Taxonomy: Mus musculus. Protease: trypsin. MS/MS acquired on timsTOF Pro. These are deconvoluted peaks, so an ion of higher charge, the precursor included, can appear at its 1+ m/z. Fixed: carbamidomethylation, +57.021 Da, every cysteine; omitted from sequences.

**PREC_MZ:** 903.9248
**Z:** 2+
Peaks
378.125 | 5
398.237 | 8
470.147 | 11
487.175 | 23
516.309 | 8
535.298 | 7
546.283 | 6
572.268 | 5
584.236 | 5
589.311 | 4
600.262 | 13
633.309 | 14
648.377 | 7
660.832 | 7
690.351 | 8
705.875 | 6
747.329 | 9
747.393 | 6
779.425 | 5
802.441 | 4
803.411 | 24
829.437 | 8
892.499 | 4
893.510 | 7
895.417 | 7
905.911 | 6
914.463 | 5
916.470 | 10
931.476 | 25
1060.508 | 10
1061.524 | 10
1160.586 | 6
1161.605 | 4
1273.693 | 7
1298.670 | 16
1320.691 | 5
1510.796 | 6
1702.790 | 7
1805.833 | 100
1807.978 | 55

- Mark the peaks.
  470.147 is b(4)-NH3 | 487.175 is b(4) | 546.283 is y(4) | 572.268 is a(5) | 600.262 is b(5) | 633.309 is y(5) | 660.832 is y(11)^2+ | 747.329 is b(6) | 803.411 is y(7) | 895.417 is precursor-NH3^2+ | 914.463 is y(8)-NH3 | 931.476 is y(8) | 1060.508 is y(9) | 1320.691 is y(11)

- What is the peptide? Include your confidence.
  DNQELFEQGLSFSHR, probability 0.99